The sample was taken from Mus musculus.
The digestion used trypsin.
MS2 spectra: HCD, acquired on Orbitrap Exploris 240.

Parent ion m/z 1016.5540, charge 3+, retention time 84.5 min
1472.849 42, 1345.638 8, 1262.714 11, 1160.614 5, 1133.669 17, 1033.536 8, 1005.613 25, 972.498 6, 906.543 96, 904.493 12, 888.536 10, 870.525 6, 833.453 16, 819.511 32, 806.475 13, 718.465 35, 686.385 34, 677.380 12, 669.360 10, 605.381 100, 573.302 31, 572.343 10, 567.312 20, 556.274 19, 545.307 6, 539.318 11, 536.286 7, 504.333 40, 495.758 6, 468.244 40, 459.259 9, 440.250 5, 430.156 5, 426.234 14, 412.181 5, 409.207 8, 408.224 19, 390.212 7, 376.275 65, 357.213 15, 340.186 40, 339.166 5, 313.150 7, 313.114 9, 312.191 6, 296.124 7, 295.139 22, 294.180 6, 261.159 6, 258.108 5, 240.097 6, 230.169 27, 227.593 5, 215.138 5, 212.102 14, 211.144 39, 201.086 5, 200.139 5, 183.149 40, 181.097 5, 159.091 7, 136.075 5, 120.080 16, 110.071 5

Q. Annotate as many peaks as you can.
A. Imm-F at 120.080, internal-IP-CO at 183.149, internal-AE at 201.086, internal-IP at 211.144, b2 at 212.102, internal-TL at 215.138, whole tag at 230.169, internal-EQ-H2O at 240.097, internal-EQ at 258.108, internal-LF at 261.159, internal-PTL-H2O at 294.180, b3-H2O at 295.139, b3-NH3 at 296.124, internal-PTL at 312.191, b3 at 313.150, internal-PLE at 340.186, y1 at 376.275, b4-H2O at 408.224, b4-NH3 at 409.207, b4 at 426.234, internal-AEND at 430.156, internal-PTLF at 459.259, internal-PLEQ at 468.244, y2 at 504.333, a5 at 545.307, b5-NH3 at 556.274, internal-PLEQV at 567.312, internal-PTLFI at 572.343, b5 at 573.302, y3 at 605.381, b6-NH3 at 669.360, b6 at 686.385, y4 at 718.465, y5 at 819.511, b7 at 833.453, y6-H2O at 888.536, b8 at 904.493, y6 at 906.543, y7 at 1005.613, b9 at 1033.536, y8 at 1133.669, y9 at 1262.714, b12-H2O at 1345.638, y11 at 1472.849

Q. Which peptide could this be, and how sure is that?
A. NPTLFIFAENDTVIPLEQVSTLTQK(+229.16) [very strong, 99%]

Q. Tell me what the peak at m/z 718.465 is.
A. The annotation at m/z 718.465 is y4, which stands for the last 4 residues (LTQK), charge 1+.

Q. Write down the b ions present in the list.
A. b2, b3, b4, b5, b6, b7, b8 and b9.